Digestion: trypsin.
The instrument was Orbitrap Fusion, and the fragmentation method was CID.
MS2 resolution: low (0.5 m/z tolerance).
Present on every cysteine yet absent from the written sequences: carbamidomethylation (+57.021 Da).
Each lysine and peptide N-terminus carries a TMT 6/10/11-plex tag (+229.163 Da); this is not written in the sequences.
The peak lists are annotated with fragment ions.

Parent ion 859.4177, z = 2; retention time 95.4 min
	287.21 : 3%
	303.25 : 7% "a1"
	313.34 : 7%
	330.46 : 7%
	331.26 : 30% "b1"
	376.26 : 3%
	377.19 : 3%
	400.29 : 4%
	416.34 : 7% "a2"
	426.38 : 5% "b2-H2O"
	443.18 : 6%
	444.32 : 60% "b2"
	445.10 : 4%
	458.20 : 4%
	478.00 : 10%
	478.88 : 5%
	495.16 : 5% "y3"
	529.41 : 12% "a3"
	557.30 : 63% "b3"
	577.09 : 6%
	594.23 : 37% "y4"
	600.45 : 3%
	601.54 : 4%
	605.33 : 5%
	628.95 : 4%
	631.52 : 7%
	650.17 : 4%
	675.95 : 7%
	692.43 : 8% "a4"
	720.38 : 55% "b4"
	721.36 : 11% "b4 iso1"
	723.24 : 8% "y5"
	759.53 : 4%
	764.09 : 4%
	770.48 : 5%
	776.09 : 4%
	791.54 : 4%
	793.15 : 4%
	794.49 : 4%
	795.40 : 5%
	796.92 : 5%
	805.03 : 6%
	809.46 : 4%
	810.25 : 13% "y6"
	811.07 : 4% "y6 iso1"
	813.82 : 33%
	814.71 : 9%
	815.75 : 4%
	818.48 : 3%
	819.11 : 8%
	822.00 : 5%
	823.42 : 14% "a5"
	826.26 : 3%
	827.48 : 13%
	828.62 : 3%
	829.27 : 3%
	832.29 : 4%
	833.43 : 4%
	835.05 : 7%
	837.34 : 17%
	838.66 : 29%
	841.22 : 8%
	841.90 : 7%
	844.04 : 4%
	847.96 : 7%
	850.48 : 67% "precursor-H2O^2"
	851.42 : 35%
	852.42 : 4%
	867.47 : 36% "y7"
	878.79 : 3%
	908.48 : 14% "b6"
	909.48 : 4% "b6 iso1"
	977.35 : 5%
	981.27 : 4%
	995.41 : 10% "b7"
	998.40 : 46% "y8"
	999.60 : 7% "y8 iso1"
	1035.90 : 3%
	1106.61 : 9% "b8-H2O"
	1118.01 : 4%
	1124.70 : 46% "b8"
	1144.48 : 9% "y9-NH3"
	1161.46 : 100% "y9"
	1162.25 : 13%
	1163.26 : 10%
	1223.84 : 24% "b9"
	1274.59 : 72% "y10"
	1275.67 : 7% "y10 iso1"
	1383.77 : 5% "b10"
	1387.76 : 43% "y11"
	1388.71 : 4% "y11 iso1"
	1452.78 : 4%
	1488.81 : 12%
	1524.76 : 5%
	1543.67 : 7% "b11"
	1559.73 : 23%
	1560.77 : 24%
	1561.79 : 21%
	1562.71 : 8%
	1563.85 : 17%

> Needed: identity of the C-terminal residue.
The residue is arginine (R).

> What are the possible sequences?
- TIIYMGSEVCCR (prob. 99%)

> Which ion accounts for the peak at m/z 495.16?
The ion at m/z 495.16 is y3, corresponding to the last 3 residues (CCR), charge 1+.